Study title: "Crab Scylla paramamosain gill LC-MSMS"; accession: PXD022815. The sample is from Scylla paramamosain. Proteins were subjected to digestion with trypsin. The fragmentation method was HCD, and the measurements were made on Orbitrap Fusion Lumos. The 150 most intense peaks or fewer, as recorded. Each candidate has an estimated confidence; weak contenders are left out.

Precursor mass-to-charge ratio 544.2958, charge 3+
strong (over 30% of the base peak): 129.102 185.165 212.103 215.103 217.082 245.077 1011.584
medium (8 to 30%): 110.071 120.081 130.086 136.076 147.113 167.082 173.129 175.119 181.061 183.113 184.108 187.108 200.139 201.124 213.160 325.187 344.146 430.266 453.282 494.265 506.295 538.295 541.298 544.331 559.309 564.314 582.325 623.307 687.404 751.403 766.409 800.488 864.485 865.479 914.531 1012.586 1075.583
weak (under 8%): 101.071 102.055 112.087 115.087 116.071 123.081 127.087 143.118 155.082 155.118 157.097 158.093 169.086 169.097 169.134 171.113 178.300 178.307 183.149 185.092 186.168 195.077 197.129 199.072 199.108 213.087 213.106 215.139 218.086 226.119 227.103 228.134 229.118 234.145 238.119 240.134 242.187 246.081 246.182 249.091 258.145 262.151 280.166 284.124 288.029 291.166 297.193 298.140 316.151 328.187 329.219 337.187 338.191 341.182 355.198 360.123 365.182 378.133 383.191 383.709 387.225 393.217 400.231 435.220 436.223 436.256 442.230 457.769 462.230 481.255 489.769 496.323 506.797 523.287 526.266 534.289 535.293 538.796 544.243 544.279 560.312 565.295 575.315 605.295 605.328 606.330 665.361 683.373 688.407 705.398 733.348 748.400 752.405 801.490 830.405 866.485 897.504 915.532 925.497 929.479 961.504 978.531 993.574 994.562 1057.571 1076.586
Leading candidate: IVDEVPNIKETM[Oxidation]VK (0.99)
Modified residues: oxidation on M12; Molecular formula: C71H123N17O24S; Precursor error: +0.5 ppm; Cleavages seen: 11 of 13
What each peak is:
102.055,imm. E
129.102,y1-H2O
130.086,y1-NH3
147.113,y1
185.165,a2
186.168,a2 isotope
213.160,b2
246.182,y2
325.187,PNI internal
328.187,b3
329.219,y3-CH4SO
344.146,VDE internal
360.123,ETM[Oxidation]-H2O internal
378.133,ETM[Oxidation] internal
393.217,y3
430.266,y4-CH4SO
453.282,PNIK internal
457.769,y8-CH4SO^2+
481.255,y8-NH3^2+
489.769,y8^2+
494.265,y4
506.295,y9-CH4SO^2+
506.797,y9-CH4SO^2+ isotope
538.295,y9^2+
538.796,y9^2+ isotope
559.309,y5-CH4SO
560.312,y5-CH4SO isotope
582.325,PNIKE internal
605.295,y5-H2O
623.307,y5
683.373,PNIKET internal
687.404,y6-CH4SO
688.407,y6-CH4SO isotope
751.403,y6
752.405,y6 isotope
800.488,y7-CH4SO
801.490,y7-CH4SO isotope
864.485,y7
914.531,y8-CH4SO
915.532,y8-CH4SO isotope
961.504,y8-NH3
978.531,y8
1011.584,y9-CH4SO
1012.586,y9-CH4SO isotope
1057.571,y9-H2O
1075.583,y9
1076.586,y9 isotope